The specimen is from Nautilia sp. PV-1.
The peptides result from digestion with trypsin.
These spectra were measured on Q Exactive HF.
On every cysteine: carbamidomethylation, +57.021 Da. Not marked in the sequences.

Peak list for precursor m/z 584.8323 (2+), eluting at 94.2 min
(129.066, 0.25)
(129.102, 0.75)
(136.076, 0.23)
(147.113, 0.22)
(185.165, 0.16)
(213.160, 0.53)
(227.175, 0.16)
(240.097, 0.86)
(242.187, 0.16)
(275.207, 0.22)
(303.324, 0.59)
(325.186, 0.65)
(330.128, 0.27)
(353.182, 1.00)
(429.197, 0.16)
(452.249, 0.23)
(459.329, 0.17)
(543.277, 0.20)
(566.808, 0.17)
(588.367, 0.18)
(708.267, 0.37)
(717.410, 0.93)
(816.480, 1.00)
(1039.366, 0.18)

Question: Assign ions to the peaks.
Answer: 147.11 = y1 | 275.21 = y2 | 459.33 = y4 | 588.37 = y5 | 717.41 = y6 | 816.48 = y7 | 240.10 = b2 | 353.18 = b3 | 452.25 = b4 | 129.10 = y1-18 | 325.19 = a3 | 185.17 = internal IV-28 | 213.16 = internal IV | 242.19 = internal LK | 330.13 = internal EEA | 429.20 = internal VEEA

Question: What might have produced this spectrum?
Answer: (-17.03)-QQIVEEALKK (prob. 99%)

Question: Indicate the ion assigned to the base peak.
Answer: The peak at m/z 816.480 is the ion y7, which here means the last 7 residues (VEEALKK), charge 1+.

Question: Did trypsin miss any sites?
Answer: 1 (after K9).